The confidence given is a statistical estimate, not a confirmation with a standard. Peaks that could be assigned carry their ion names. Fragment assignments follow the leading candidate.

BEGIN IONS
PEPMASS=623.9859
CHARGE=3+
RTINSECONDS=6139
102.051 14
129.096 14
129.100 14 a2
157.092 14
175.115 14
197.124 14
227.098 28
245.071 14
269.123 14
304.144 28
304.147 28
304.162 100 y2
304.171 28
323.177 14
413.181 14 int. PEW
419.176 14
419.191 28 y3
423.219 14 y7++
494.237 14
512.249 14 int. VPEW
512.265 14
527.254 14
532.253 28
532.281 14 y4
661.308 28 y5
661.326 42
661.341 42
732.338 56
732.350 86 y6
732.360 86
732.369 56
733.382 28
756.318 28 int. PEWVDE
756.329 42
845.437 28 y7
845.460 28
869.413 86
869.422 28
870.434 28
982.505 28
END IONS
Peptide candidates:
1) GVPEWVDELLAELDER: 90%
Modified residues: none | Chemical formula: C83H128N20O29 | Mass error: +10.8 ppm | Matched intensity: 30% | Bonds covered: 6 of 15 | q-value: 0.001 | Protein's organism: Chlamydomonas reinhardtii | Order taken from the database: G1-L9, E15-R16

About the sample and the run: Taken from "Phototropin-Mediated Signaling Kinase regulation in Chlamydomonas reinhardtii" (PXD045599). Sample origin: Chlamydomonas reinhardtii. Protease for the digest: trypsin. Recorded on TripleTOF 5600.